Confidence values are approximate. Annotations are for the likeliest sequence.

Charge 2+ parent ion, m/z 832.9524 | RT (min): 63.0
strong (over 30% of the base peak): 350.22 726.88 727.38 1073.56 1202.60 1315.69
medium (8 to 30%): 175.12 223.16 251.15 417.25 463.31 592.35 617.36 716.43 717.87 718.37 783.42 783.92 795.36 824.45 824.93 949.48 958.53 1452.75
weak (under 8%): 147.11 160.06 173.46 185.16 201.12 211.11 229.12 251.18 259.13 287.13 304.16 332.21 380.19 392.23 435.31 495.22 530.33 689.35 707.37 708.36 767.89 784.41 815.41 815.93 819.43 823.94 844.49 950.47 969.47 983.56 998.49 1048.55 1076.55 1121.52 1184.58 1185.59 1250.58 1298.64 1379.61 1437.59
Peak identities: 175.12 y1 +R; 304.16 y2 +E; 417.25 y3 +I; 530.33 y4 +I; 617.36 y5 +S; 716.43 y6 +V; 844.49 y7 +Q; 958.53 y8 +N; 1073.56 y9 +D; 1202.60 y10 +E; 1315.69 y11 +L; 1452.75 y12 +H; 726.88 y12^2; 783.42 y13^2 +L; 350.22 b3 +VLH; 463.31 b4 +L; 592.35 b5 +E; 707.37 b6 +D; 949.48 b8 +NQ; 1048.55 b9 +V; 1185.59 y10-17; 717.87 y12-18^2; 718.37 y12-17^2; 332.21 b3-18; 185.16 a2; 435.31 a4; 824.45 precursor-17^2; 201.12 internal SI; 223.16 internal LH-28; 251.15 internal LH; 380.19 internal HLE; 495.22 internal HLED; 727.38 y12^2 13C; 783.92 y13^2 13C; 784.41 y13^2 13C2; 950.47 b8 13C
Likeliest peptide: VLHLEDNQVSIIER (almost certain)
PTMs: none; Chemical formula: C72H121N21O24; Calculated monoisotopic mass: 1663.8893 Da; Precursor error: +0.5 ppm; Bonds covered: 13 of 13; Protein match: Slit homolog 3 protein (Slit3, Q9WVB4); Location: 89-102; Protein's organism: Mus musculus

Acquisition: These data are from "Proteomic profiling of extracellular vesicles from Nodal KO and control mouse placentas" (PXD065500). organism=Mus musculus. Sample conditions: material: placental extracellular vesicles; time: embryonic day 10.5; extract: size exclusion chromatography EVs, gel band. The enzyme used for digestion was trypsin. The spectra were recorded on Orbitrap Fusion.